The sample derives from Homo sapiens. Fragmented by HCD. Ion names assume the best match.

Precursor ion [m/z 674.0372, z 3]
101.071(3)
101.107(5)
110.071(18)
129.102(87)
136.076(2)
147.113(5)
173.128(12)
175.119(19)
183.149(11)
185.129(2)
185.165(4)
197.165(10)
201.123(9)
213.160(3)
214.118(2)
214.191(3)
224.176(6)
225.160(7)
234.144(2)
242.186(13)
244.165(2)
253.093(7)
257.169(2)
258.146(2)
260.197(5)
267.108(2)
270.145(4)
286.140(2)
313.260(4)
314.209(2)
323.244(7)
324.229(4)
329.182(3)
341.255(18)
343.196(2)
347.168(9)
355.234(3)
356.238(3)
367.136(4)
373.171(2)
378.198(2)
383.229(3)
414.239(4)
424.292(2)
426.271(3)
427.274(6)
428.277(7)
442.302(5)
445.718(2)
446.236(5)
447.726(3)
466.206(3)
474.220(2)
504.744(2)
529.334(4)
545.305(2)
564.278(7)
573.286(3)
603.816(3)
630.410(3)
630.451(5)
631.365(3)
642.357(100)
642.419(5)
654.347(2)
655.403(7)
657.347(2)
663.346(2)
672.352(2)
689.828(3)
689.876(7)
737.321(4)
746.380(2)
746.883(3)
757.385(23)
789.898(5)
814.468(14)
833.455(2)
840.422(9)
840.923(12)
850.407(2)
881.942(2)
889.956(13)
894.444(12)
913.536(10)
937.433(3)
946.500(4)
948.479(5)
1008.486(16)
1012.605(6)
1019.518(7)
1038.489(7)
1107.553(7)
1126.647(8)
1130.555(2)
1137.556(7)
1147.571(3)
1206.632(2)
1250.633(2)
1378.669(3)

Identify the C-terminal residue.
R, that is, arginine.

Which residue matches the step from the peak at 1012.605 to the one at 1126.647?
That is a gap of 114.042, so it matches asparagine (N) (residue mass 114.043).

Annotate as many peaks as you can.
175.12 = y1, 347.17 = y3, 446.24 = y4, 545.31 = y5, 642.36 = y6, 757.39 = y7, 894.44 = y8, 447.73 = y8++, 1008.49 = y9, 504.74 = y9++, 1107.55 = y10, 1206.63 = y11, 603.82 = y11++, 1378.67 = y13, 746.38 = y14++, 789.90 = y15++, 840.42 = y16++, 889.96 = y17++, 946.50 = y18++, 242.19 = b2, 341.26 = b3, 442.30 = b4, 529.33 = b5, 642.42 = b6, 814.47 = b8, 913.54 = b9, 1012.61 = b10, 1126.65 = b11, 689.88 = b13++, 224.18 = b2-H2O, 225.16 = b2-NH3, 323.24 = b3-H2O, 324.23 = b3-NH3, 424.29 = b4-H2O, 101.11 = a1, 214.19 = a2, 313.26 = a3, 173.13 = internal VT-CO, 185.17 = internal LV-CO, 201.12 = internal VT, 213.16 = internal LV, 214.12 = internal VN, 253.09 = internal HD, 258.15 = internal SIG, 286.14 = internal IGD, 314.21 = internal LVT, 367.14 = internal NHD, 373.17 = internal SIGD, 466.21 = internal VNHD, 110.07 = imm H, 746.88 = y14++ isotope, 840.92 = y16++ isotope

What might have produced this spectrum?
KLVTSIGDVVNHDPVVGDR 0.99